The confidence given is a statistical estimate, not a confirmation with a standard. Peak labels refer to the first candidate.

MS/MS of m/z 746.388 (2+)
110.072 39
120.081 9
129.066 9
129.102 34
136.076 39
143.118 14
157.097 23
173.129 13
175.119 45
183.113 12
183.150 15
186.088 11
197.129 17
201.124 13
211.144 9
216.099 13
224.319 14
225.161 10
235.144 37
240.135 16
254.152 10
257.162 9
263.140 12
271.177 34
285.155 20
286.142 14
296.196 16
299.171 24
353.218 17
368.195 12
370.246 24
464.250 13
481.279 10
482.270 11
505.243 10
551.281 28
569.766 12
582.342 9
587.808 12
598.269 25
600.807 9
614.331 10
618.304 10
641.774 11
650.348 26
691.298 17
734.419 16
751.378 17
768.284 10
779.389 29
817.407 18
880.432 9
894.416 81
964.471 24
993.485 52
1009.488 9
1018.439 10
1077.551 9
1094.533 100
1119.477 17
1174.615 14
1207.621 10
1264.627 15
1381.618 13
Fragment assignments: 175.119 [y1 +R]; 464.250 [y4 +TST]; 551.281 [y5 +S]; 650.348 [y6 +V]; 779.389 [y7 +E]; 894.416 [y8 +D]; 993.485 [y9 +V]; 1094.533 [y10 +T]; 1207.621 [y11 +L]; 1264.627 [y12 +G]; 157.097 [b2 +VG]; 285.155 [b4 +AG]; 481.279 [b6-18]; 129.102 [a2]; 257.162 [a4]; 186.088 [GAG internal]; 299.171 [GAGL internal]
Best hit: VGAGLTVDEVSTSTR - confident
PTMs: none
Elemental formula: C61H106N18O25
Calculated monoisotopic mass: 1490.7577 Da
Cleavages seen: 11 of 14
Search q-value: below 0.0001
Protein: Helix-turn-helix domain-containing protein (OGH68_27210, A0ABY6IFU3)
Species: Streptomyces peucetius
Measured neutral mass: 1490.761 Da
Order taken from the database: V1-G2, T12-T14

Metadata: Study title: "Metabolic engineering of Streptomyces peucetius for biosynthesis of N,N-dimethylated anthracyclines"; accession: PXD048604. Sample source (organism): Streptomyces peucetius subsp. caesius. Proteolysis was carried out with trypsin. Measured on Q Exactive HF (HCD).